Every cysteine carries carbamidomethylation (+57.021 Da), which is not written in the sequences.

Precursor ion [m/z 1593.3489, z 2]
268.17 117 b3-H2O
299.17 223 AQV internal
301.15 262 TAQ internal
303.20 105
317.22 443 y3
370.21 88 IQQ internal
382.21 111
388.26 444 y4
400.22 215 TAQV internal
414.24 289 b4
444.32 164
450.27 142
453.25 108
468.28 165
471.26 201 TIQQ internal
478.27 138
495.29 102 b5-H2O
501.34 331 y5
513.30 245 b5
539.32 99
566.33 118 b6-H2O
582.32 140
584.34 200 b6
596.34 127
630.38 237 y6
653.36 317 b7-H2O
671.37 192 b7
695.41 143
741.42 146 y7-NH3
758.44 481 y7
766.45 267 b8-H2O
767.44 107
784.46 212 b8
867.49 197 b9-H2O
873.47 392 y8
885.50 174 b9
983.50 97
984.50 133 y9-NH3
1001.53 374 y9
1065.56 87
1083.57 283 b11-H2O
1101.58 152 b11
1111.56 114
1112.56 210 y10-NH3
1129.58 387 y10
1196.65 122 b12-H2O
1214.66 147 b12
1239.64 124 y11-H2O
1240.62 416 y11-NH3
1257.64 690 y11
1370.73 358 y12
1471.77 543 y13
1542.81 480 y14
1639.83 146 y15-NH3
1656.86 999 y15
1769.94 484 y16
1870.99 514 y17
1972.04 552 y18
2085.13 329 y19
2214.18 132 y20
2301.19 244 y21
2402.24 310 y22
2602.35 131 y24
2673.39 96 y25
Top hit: LTAQVASLTSELTTLNATIQQQDQELAGLK
Confidence in the match: 0.99
Modified residues: none | Elemental formula: C136H233N37O50 | Calculated mass: 3184.6827 Da | Error: +0.2 ppm | Matched intensity: 89% | Cleavages seen: 24 of 29 | Order taken from the database: L1-Q4, G28-K30

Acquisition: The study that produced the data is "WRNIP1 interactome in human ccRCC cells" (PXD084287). The sample was sourced from Homo sapiens. Sample conditions: strain: 786-O; material: cell lysate immunoprecipitate; health: clear cell renal cell carcinoma; treatment: MG132; time: 6 h; extract: anti-WRNIP1 immunoprecipitation. Proteins were proteolysed with trypsin. Fragmentation was carried out by HCD, with Q Exactive HF as the instrument.